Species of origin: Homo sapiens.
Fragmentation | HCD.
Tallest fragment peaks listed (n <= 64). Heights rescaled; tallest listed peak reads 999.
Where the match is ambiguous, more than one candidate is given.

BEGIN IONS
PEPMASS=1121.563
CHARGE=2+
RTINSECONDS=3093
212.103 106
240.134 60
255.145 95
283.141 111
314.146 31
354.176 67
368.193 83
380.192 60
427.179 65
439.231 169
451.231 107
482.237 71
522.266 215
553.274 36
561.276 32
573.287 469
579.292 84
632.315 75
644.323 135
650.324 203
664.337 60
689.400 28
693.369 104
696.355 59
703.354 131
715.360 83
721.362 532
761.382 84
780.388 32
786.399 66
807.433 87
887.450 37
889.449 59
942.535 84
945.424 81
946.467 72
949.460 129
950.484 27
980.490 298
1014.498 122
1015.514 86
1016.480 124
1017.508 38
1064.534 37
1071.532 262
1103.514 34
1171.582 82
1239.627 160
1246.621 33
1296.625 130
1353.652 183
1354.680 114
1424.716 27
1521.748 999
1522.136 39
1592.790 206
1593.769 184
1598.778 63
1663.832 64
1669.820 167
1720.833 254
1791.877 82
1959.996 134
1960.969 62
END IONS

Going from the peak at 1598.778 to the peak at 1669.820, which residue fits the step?
Observed 71.042, residue mass 71.037, matched to alanine (A).

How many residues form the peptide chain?
27 residues long.

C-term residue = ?
K (lysine).

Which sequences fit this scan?
GGPAPAAGAAPAGGPAPSTAAAPAEEK (near certain, 99%)

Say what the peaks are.
212.103: b3; 240.134: int(APA); 255.145: a4; 283.141: b4; 368.193: int(PAAGA); 380.192: b5; 427.179: int(PAEE); 439.231: int(PAAGAA); 451.231: b6; 522.266: b7; 561.276: b8-H2O; 573.287: y5; 579.292: b8; 632.315: b9-H2O; 644.323: y6; 650.324: b9; 693.369: a10; 703.354: b10-H2O; 715.360: y7; 721.362: b10; 761.382: y17^2; 786.399: y8; 887.450: y9; 889.449: b12; 946.467: b13; 980.490: y23^2; 1064.534: y25^2; 1071.532: y11; 1171.582: b16; 1239.627: y13; 1296.625: y14; 1353.652: y15; 1424.716: y16; 1521.748: y17; 1592.790: y18; 1598.778: b21; 1663.832: y19; 1669.820: b22; 1720.833: y20; 1791.877: y21; 1959.996: y23

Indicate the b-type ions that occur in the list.
b3, b4, b5, b6, b7, b8, b9, b10, b12, b13, b16, b21 and b22.

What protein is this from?
Large ribosomal subunit protein P1 (RPLP1, P05386), residues 66 to 92.